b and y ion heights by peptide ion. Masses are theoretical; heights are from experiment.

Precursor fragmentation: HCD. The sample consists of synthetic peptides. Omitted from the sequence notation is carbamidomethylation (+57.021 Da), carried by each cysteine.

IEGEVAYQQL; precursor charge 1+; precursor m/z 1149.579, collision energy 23
m/z: 243.134 | I: 0.03 <b2+>
m/z: 260.160 | I: 0.21 <y2+>
m/z: 300.155 | I: 0.01 <b3+>
m/z: 388.219 | I: 0.30 <y3+>
m/z: 429.198 | I: 0.05 <b4+>
m/z: 528.266 | I: 0.13 <b5+>
m/z: 551.282 | I: 0.47 <y4+>
m/z: 599.304 | I: 0.31 <b6+>
m/z: 622.320 | I: 0.44 <y5+>
m/z: 721.388 | I: 0.20 <y6+>
m/z: 762.367 | I: 0.72 <b7+>
m/z: 850.430 | I: 0.02 <y7+>
m/z: 890.425 | I: 0.99 <b8+>
m/z: 907.452 | I: 0.38 <y8+>
m/z: 1018.484 | I: 1.00 <b9+>
m/z: 1036.495 | I: 0.06 <y9+>

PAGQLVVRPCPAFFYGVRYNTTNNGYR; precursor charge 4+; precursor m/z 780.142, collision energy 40
m/z: 169.097 | I: 1.00 <b2+>
m/z: 175.119 | I: 0.92 <y1+>
m/z: 226.119 | I: 0.64 <b3+>
m/z: 338.182 | I: 0.12 <y2+>
m/z: 354.177 | I: 0.31 <b4+>
m/z: 395.204 | I: 0.08 <y3+>
m/z: 467.261 | I: 0.08 <b5+>
m/z: 509.247 | I: 0.09 <y4+>
m/z: 623.290 | I: 0.07 <y5+>
m/z: 623.840 | I: 0.06 <b12++>
m/z: 629.800 | I: 0.05 <y10++>
m/z: 679.334 | I: 0.06 <y11++>
m/z: 707.845 | I: 0.07 <y12++>
m/z: 724.337 | I: 0.15 <y6+>
m/z: 789.376 | I: 0.15 <y13++>
m/z: 818.390 | I: 0.06 <y20+++>
m/z: 825.385 | I: 0.10 <y7+>
m/z: 832.427 | I: 0.08 <b22+++>
m/z: 851.413 | I: 0.15 <y21+++>
m/z: 862.911 | I: 0.17 <y14++>
m/z: 884.436 | I: 0.16 <y22+++>
m/z: 922.131 | I: 0.15 <y23+++>
m/z: 936.445 | I: 0.12 <y15++>
m/z: 939.428 | I: 0.17 <y8+>
m/z: 983.824 | I: 0.40 <y25+++>
m/z: 1007.503 | I: 0.55 <y26+++>
m/z: 1020.490 | I: 0.24 <y17++>
m/z: 1102.491 | I: 0.26 <y9+>
m/z: 1149.031 | I: 0.43 <y19++>
m/z: 1197.612 | I: 0.08 <b21++>

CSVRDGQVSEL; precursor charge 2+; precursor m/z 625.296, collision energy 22
m/z: 132.102 | I: 0.06 <y1+>
m/z: 248.070 | I: 0.05 <b2+>
m/z: 261.145 | I: 0.20 <y2+>
m/z: 347.138 | I: 0.03 <b3+>
m/z: 348.177 | I: 0.41 <y3+>
m/z: 402.177 | I: 0.15 <b7++>
m/z: 447.245 | I: 0.12 <y4+>
m/z: 451.711 | I: 0.35 <b8++>
m/z: 495.227 | I: 0.36 <b9++>
m/z: 503.239 | I: 0.06 <b4+>
m/z: 559.748 | I: 0.94 <b10++>
m/z: 618.266 | I: 0.03 <b5+>
m/z: 675.288 | I: 0.03 <b6+>
m/z: 803.346 | I: 0.40 <b7+>
m/z: 902.415 | I: 1.00 <b8+>
m/z: 989.447 | I: 0.52 <b9+>
m/z: 1002.521 | I: 0.05 <y9+>
m/z: 1118.490 | I: 0.17 <b10+>

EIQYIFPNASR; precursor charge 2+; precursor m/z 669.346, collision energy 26
m/z: 175.119 | I: 0.02 <y1+>
m/z: 243.134 | I: 0.07 <b2+>
m/z: 262.151 | I: 0.02 <y2+>
m/z: 272.646 | I: 0.02 <y5++>
m/z: 333.188 | I: 0.01 <y3+>
m/z: 346.180 | I: 0.04 <y6++>
m/z: 371.193 | I: 0.32 <b3+>
m/z: 402.722 | I: 0.01 <y7++>
m/z: 447.231 | I: 0.03 <y4+>
m/z: 484.253 | I: 0.01 <y8++>
m/z: 534.256 | I: 0.24 <b4+>
m/z: 544.284 | I: 0.74 <y5+>
m/z: 548.283 | I: 0.06 <y9++>
m/z: 604.825 | I: 0.01 <y10++>
m/z: 647.340 | I: 0.07 <b5+>
m/z: 691.352 | I: 1.00 <y6+>
m/z: 794.408 | I: 0.02 <b6+>
m/z: 804.436 | I: 0.42 <y7+>
m/z: 891.461 | I: 0.01 <b7+>
m/z: 967.500 | I: 0.39 <y8+>
m/z: 1076.541 | I: 0.01 <b9+>
m/z: 1095.558 | I: 0.10 <y9+>

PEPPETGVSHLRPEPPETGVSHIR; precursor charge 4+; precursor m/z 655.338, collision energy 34
m/z: 175.119 | I: 0.27 <y1+>
m/z: 213.135 | I: 0.04 <y3++>
m/z: 227.103 | I: 1.00 <b2+>
m/z: 256.651 | I: 0.12 <y4++>
m/z: 288.203 | I: 0.14 <y2+>
m/z: 306.185 | I: 0.08 <y5++>
m/z: 324.155 | I: 0.25 <b3+>
m/z: 334.696 | I: 0.12 <y6++>
m/z: 385.219 | I: 0.19 <y7++>
m/z: 421.208 | I: 0.04 <b4+>
m/z: 425.262 | I: 0.19 <y3+>
m/z: 434.226 | I: 0.21 <b12+++>
m/z: 466.577 | I: 0.62 <b13+++>
m/z: 498.267 | I: 0.07 <y9++>
m/z: 512.294 | I: 0.85 <y4+>
m/z: 541.942 | I: 0.15 <b15+++>
m/z: 546.793 | I: 0.21 <y10++>
m/z: 550.251 | I: 0.05 <b5+>
m/z: 574.293 | I: 0.05 <b16+++>
m/z: 575.645 | I: 0.06 <y15+++>
m/z: 611.362 | I: 0.19 <y5+>
m/z: 650.836 | I: 0.89 <b12++>
m/z: 656.685 | I: 0.06 <y18+++>
m/z: 668.384 | I: 0.58 <y6+>
m/z: 690.368 | I: 0.16 <y19+++>
m/z: 699.362 | I: 0.37 <b13++>
m/z: 703.020 | I: 0.04 <b20+++>
m/z: 708.320 | I: 0.08 <b7+>
m/z: 737.892 | I: 0.10 <y13++>
m/z: 763.884 | I: 0.12 <b14++>
m/z: 765.733 | I: 0.32 <y21+++>
m/z: 769.432 | I: 0.56 <y7+>
m/z: 794.434 | I: 0.16 <y14++>
m/z: 798.084 | I: 0.95 <y22+++>
m/z: 807.388 | I: 0.05 <b8+>
m/z: 812.410 | I: 0.51 <b15++>
m/z: 862.963 | I: 0.19 <y15++>
m/z: 898.474 | I: 0.27 <y8+>
m/z: 906.479 | I: 0.35 <y16++>
m/z: 925.458 | I: 0.05 <b17++>
m/z: 984.524 | I: 0.17 <y18++>
m/z: 995.527 | I: 0.22 <y9+>
m/z: 1035.048 | I: 0.32 <y19++>
m/z: 1092.580 | I: 0.20 <y10+>
m/z: 1099.569 | I: 0.17 <y20++>
m/z: 1148.096 | I: 0.25 <y21++>
m/z: 1300.664 | I: 0.05 <b12+>
m/z: 1318.675 | I: 0.09 <y12+>

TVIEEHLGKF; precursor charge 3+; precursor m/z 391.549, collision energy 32
m/z: 166.086 | I: 1.00 <y1+>
m/z: 201.123 | I: 0.65 <b2+>
m/z: 294.181 | I: 0.44 <y2+>
m/z: 301.176 | I: 0.18 <y5++>
m/z: 351.203 | I: 0.52 <y3+>
m/z: 365.698 | I: 0.07 <y6++>
m/z: 430.219 | I: 0.16 <y7++>
m/z: 464.287 | I: 0.61 <y4+>
m/z: 486.761 | I: 0.25 <y8++>
m/z: 601.346 | I: 0.61 <y5+>
m/z: 730.388 | I: 0.48 <y6+>
m/z: 859.431 | I: 0.99 <y7+>
m/z: 972.515 | I: 0.10 <y8+>